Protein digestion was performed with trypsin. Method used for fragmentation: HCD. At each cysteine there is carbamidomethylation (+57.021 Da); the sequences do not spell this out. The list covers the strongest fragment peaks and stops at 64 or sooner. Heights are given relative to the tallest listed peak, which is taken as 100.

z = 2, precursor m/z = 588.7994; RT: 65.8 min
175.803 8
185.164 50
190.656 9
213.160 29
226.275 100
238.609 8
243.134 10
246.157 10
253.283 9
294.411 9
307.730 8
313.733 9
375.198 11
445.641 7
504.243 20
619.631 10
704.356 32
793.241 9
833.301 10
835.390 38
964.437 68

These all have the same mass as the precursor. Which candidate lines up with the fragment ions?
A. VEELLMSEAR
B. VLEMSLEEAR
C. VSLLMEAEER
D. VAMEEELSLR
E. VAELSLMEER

It is B, VLEMSLEEAR. How many b and y ions does each candidate match? 2 for A, 7 for B, 1 for C, 0 for D and 0 for E.

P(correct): 0.99
Fragment ions: a2+ at 185.164, b2+ at 213.160, int(LE) at 243.134, y2+ at 246.157, y3+ at 375.198, y4+ at 504.243, y6+ at 704.356, y7+ at 835.390, y8+ at 964.437